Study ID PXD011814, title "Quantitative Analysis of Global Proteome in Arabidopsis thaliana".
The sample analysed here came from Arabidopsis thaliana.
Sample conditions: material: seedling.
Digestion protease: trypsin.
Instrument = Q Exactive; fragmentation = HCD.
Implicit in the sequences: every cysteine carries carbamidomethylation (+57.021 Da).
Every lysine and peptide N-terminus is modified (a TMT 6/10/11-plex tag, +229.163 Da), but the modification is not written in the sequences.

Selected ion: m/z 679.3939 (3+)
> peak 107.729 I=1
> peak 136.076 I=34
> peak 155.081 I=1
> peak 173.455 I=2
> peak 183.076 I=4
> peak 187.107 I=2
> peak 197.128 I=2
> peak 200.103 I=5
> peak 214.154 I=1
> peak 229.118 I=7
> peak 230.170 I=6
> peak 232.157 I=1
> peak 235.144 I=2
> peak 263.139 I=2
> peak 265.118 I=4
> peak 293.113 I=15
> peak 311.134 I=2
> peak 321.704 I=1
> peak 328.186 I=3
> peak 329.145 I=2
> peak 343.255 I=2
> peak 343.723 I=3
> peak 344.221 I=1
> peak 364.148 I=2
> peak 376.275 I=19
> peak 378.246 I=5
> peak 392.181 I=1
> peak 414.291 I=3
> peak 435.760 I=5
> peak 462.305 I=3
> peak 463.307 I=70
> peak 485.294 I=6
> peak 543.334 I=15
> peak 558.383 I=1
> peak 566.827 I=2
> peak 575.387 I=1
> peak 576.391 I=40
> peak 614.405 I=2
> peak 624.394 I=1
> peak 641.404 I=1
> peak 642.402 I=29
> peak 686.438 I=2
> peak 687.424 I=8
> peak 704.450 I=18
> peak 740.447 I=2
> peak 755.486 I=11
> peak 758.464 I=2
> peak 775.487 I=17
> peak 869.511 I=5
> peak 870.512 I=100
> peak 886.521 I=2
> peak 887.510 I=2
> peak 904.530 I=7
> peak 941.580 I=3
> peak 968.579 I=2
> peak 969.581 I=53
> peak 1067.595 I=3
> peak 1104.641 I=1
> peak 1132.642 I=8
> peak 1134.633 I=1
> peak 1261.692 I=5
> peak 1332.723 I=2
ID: LAEVLDVYEAQLSK (99%)
Modifications: only the fixed ones
Calculated mass: 2035.1607 Da
Precursor error: -0.4 ppm
Bond coverage: 13 of 13
Measured neutral mass: 2035.160 Da
Peak labels: 870.512 -> b6; 463.307 -> y2; 969.581 -> b7; 576.391 -> y3; 136.076 -> immonium Y; 642.402 -> b4; 376.275 -> y1; 704.450 -> y4; 775.487 -> y5; 543.334 -> b3; 293.113 -> internal-YE; 755.486 -> b5; 1132.642 -> b8; 687.424 -> y4-NH3; 904.530 -> y6; 229.118 -> internal-EV; 230.170 -> whole tag; 200.103 -> internal-AQ; 1261.692 -> b9; 265.118 -> internal-YE-CO; 941.580 -> a7; 1067.595 -> y7; 328.186 -> internal-VLD; 343.723 -> y4-H2O++; 414.291 -> b2; 311.134 -> internal-EAQ-H2O; 1332.723 -> b10; 887.510 -> y6-NH3; 364.148 -> internal-YEA; 343.255 -> b1; 886.521 -> y6-H2O; 235.144 -> internal-VY-CO; 758.464 -> y5-NH3; 686.438 -> y4-H2O; 263.139 -> internal-VY; 329.145 -> internal-EAQ; 614.405 -> a4; 392.181 -> internal-VYE; 232.157 -> y2++; 558.383 -> y3-H2O; 624.394 -> b4-H2O